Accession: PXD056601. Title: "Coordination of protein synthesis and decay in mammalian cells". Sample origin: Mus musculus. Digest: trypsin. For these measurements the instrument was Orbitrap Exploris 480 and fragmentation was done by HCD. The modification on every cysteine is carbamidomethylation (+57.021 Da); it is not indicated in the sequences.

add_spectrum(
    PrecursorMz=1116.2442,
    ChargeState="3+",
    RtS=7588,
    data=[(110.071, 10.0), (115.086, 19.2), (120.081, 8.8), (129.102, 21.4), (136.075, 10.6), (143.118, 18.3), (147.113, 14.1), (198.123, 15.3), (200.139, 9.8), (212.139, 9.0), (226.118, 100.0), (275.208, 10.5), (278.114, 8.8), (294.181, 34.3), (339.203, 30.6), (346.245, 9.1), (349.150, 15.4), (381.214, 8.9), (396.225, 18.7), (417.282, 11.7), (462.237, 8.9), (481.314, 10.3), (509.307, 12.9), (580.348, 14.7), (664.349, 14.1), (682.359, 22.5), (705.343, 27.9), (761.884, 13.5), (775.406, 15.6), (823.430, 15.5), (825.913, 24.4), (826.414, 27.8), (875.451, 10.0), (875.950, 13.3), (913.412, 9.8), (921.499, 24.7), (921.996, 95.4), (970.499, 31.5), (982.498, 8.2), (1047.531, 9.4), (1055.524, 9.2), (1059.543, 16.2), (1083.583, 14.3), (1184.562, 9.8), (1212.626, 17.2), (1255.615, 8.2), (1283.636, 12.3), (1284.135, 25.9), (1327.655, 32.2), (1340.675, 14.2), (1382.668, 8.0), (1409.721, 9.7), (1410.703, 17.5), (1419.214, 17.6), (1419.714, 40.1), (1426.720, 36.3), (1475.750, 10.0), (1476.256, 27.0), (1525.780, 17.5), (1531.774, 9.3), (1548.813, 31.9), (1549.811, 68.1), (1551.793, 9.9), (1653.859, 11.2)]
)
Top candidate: GLPQLGTLGAGNHYAEIQVVDEIFNEYAAKK picked at isotope +1 [leaning]; else GLPQLGTLGAGN(deam)HYAEIQVVDEIFNEYAAKK [doubtful]
Species: Mus musculus | Measured neutral mass: 3345.711 Da (M+1 peak)
Identified fragments for the first candidate:
y(1) 147.113
y(2) 275.208
y(3) 346.245
y(4) 417.282
y(5) 580.348
y(7) 823.430
y(8) 970.499
y(9) 1083.583
y(10) 1212.626
y(11) 1327.655
y(12) 1426.720
y(13) 1525.780
y(14) 1653.859
y(23)++ 1283.636
y(26)++ 1419.214
y(27)++ 1475.750
b(4) 396.225
b(5) 509.307
y(1)-H2O 129.102
y(15)-NH3++ 875.451
y(26)-NH3++ 1410.703
a(2) 143.118
a(5) 481.314
internal-LPQ 339.203
imm. H 110.071
imm. F 120.081
imm. Y 136.075
y(15)-NH3++ 13C 875.950
y(23)++ 13C 1284.135
y(26)++ 13C 1419.714
y(27)++ 13C 1476.256